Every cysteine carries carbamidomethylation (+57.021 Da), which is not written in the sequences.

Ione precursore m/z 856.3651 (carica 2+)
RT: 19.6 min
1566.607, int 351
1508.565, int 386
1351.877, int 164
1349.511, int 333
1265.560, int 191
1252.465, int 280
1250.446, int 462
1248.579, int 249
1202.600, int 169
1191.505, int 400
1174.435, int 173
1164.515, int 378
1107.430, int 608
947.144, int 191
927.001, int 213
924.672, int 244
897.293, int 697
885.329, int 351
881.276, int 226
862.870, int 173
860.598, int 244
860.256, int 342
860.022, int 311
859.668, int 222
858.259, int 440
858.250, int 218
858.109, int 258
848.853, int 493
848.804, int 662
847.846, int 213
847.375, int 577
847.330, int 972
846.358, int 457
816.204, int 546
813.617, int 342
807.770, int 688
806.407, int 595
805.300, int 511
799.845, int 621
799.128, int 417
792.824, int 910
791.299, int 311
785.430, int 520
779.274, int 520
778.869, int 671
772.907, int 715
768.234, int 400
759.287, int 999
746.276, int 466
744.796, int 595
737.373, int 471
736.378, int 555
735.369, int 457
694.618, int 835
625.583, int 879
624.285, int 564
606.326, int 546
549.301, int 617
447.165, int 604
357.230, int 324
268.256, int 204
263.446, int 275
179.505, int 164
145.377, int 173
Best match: KFSVSGEGEGDATY[+79.9663]GK
Estimated confidence: 99%
Molecular formula: C70H107N18O30P
Mass error: +1.1 ppm
Explained intensity: 23%
Bond coverage: 9 of 15
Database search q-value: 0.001
Organism: Aequorea victoria
Measured neutral mass: 1710.716 Da
Cleavage: one end was not made by the enzyme
Order not shown by the fragments: K1-S3, G8-E9, G10-A12, G15-K16
Identified fragments: 447.165 (y3), 549.301 (b5), 606.326 (b6), 624.285 (b13-H2O++), 735.369 (b7), 746.276 (b14-NH3++), 791.299 (y7), 847.375 (precursor-H2O++), 847.846 (precursor-NH3++), 1164.515 (b12), 1250.446 (y12), 1265.560 (b13), 1349.511 (y13), 1508.565 (b14), 1566.607 (y15-NH3)

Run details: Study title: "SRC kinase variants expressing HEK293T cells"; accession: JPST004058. Sample species: Homo sapiens. Sample details: strain: HEK293T; material: cell lysate; extract: TiO2 phosphopeptide enrichment. Proteins were subjected to digestion with trypsin.